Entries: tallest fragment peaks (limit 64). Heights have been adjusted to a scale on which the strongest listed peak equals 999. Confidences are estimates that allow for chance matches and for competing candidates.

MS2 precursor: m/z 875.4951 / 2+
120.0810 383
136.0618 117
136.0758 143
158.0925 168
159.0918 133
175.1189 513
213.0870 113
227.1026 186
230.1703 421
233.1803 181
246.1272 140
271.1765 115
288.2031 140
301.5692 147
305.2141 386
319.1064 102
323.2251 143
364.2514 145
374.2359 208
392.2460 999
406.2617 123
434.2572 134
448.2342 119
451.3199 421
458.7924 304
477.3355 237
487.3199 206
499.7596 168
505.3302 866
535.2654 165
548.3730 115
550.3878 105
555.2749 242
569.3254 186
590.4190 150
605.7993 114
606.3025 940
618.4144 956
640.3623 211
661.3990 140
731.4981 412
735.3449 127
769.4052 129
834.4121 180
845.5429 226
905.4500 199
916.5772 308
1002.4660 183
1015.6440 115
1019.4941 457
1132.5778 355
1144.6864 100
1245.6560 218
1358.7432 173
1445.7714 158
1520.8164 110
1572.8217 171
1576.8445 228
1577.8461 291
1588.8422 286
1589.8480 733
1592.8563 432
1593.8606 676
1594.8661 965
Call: [+304.2071]-SLLINAVEASC[+57.0215]IR (near certain)
Chemical formula: C69[13C]7H133N19[15N]2O23S
Monoisotopic mass: 1748.9779 Da
Mass error: -1.3 ppm
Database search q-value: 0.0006
Measured neutral mass: 1748.976 Da
Order not fixed by the main ion series: none
Peak identities: 158.0925 y1-NH3 | 175.1189 y1 | 271.1765 y2-NH3 | 288.2031 y2 | 305.2141 tag ion | 319.1064 ASC[+57.0215] internal | 364.2514 a1 | 392.2460 b1 | 448.2342 y3 | 477.3355 a2 | 487.3199 b2-H2O | 505.3302 b2 | 535.2654 y4 | 590.4190 a3 | 606.3025 y5 | 618.4144 b3 | 731.4981 b4 | 735.3449 y6 | 834.4121 y7 | 845.5429 b5 | 905.4500 y8 | 916.5772 b6 | 1002.4660 y9-NH3 | 1015.6440 b7 | 1019.4941 y9 | 1132.5778 y10 | 1144.6864 b8 | 1245.6560 y11 | 1358.7432 y12 | 1445.7714 b11-NH3

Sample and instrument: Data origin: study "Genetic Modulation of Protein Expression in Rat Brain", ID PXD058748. The sample analysed here came from Rattus norvegicus. Recorded for this sample: material: whole brain. The proteins had been digested by trypsin. Run on Orbitrap Fusion, fragmented with HCD.